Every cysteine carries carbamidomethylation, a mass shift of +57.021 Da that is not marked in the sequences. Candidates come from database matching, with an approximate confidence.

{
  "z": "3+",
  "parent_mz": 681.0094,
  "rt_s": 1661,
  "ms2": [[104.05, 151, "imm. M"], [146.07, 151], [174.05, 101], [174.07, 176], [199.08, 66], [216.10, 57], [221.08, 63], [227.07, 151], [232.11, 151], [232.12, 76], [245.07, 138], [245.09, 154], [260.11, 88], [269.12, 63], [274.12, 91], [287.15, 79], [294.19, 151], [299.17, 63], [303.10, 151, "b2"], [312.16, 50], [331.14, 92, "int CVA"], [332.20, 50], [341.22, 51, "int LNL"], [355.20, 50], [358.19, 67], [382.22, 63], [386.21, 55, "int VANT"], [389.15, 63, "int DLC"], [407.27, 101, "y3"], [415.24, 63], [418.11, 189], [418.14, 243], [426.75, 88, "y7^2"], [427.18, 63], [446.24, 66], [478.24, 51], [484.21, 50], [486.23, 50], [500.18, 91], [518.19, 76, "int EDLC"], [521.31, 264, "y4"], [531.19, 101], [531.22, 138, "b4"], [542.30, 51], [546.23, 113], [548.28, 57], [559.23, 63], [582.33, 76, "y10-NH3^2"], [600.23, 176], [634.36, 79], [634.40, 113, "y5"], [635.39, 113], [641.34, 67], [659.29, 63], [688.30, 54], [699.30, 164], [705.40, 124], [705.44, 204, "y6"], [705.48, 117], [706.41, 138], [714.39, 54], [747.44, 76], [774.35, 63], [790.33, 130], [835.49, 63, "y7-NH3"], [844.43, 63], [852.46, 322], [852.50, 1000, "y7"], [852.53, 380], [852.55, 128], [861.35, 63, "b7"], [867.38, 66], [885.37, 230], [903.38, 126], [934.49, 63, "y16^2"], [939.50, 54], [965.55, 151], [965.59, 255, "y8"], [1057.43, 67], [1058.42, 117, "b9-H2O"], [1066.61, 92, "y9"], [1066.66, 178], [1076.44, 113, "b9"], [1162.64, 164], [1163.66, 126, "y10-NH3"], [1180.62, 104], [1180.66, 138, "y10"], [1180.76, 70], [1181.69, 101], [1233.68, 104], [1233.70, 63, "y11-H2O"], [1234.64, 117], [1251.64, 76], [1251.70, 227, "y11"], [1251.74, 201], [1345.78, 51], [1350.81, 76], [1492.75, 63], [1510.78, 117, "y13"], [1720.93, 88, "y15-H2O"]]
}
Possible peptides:
* [+42.0106]-MEDLCVANTLFALNLFK, probability 99%
Molecular formula: C92H145N21O27S2; Monoisotopic mass: 2040.0060 Da; Matched intensity: 35%; Bond coverage: 12 of 16; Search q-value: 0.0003; Protein: Plasminogen activator inhibitor 2 (SERPINB2, P05120); Location: 1-17; Observed mass: 2040.006 Da; Residues whose order the peaks leave open: D3-L4, C5-V6, L15-K17

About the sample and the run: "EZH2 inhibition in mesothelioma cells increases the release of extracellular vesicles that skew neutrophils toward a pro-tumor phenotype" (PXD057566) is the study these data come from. The origin of the sample is Homo sapiens. Sample conditions: strain: MSTO-211H; health: malignant pleural mesothelioma; material: spheroid cell lysate; treatment: EPZ-6438 (tazemetostat); dose: 10 µM; time: 72 h; setting: multicellular spheroids; method: micro-LC C18, TripleTOF 5600+, positive mode. The digestion used trypsin.